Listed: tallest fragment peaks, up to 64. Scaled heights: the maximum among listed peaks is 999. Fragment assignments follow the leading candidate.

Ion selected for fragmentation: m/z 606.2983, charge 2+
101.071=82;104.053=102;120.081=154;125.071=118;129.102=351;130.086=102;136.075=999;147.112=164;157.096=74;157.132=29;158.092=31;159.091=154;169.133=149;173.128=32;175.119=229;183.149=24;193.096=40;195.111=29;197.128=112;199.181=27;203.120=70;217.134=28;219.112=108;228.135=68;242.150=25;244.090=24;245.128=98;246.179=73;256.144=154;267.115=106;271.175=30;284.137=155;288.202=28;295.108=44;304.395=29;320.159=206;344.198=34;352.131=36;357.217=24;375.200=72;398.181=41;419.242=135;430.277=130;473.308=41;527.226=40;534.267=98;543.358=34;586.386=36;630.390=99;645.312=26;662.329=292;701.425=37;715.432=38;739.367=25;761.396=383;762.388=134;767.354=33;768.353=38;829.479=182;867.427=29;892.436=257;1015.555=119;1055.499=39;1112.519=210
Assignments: y1 175.119; y2 288.202; y3 419.242; y4 534.267; y5 662.329; y6 761.396; y7 892.436; y8 1055.499; y9 1112.519; b2 157.096; b3 320.159; y1-NH3 158.092; y2-NH3 271.175; a2 129.102; internal VQ 228.135; internal QD 244.090; internal YM-CO 267.115; internal YM 295.108; internal GYM 352.131; immonium Q 101.071; immonium M 104.053; immonium Y 136.075
Sequences that fit: {"VGYMVQDMLR": 0.99}
Mods: none | Theoretical neutral mass: 1210.5839 Da | Mass error: -1.5 ppm | Share of listed intensity explained: 55% | Bonds covered: 9 of 9 | Precursor neutral mass: 1210.582 Da | Stretches of unproven order: none
Likely co-fragmented peptide: VPWNEIVQVK [z=2] - y1 147.112; b2 197.128; y2 246.179; y4 473.308; y6 715.432; y7 829.479; y8 1015.555

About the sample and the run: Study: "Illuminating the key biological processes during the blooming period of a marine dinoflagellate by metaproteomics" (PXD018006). The sample derives from Prorocentrum donghaiense. Protein digestion was performed with trypsin. Tandem mass spectra were obtained on Q Exactive HF by means of HCD fragmentation.